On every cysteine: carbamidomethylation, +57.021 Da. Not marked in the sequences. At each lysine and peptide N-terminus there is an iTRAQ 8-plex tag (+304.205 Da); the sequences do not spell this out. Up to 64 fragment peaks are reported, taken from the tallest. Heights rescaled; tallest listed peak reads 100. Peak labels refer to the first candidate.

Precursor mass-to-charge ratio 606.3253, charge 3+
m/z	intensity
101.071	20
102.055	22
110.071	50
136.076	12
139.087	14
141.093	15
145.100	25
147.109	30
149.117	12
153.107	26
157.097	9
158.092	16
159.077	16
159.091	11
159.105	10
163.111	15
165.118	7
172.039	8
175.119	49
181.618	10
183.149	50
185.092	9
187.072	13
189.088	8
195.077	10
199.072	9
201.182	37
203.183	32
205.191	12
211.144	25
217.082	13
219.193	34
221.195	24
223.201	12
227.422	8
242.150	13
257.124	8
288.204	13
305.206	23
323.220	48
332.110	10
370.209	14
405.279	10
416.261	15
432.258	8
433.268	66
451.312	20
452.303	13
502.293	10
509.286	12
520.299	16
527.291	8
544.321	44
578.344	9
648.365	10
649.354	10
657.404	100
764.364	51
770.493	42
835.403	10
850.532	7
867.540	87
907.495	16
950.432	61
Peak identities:
- y1 +R, 175.119
- y2 +I, 288.204
- y3 +Q, 416.261
- y4 +Q, 544.321
- y5 +L, 657.404
- y6 +L, 770.493
- y7 +P, 867.540
- b1 +Q, 433.268
- b2 +S, 520.299
- b3 +E, 649.354
- b4 +D, 764.364
- b5 +A, 835.403
- b6 +D, 950.432
- y1-NH3, 158.092
- y4-NH3, 527.291
- b2-H2O, 502.293
- a1, 405.279
- int DA-CO, 159.077
- int PL-CO, 183.149
- int DA, 187.072
- int SE-CO, 189.088
- int SE-H2O, 199.072
- int PL, 211.144
- int SE, 217.082
- int LQ, 242.150
- int QQ, 257.124
- int SED, 332.110
- int LQQ, 370.209
- immonium Q, 101.071
- immonium E, 102.055
First choice: QSEDADPLLQQIR
ID confidence: 0.99
Modified residues: only the fixed ones
Calculated monoisotopic mass: 1815.9633 Da
Precursor mass error: -5.1 ppm
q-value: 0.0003
Neutral mass: 1815.954 Da
Order not fixed by the main ion series: none

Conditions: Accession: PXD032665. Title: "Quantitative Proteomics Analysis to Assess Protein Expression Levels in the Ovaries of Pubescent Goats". Species of origin: Capra hircus. Conditions of this sample: strain: Anhui white goat; material: ovary; itraq mix: prepubertal and pubertal ovaries. Protease for the digest: trypsin. Acquisition instrument: Q Exactive HF.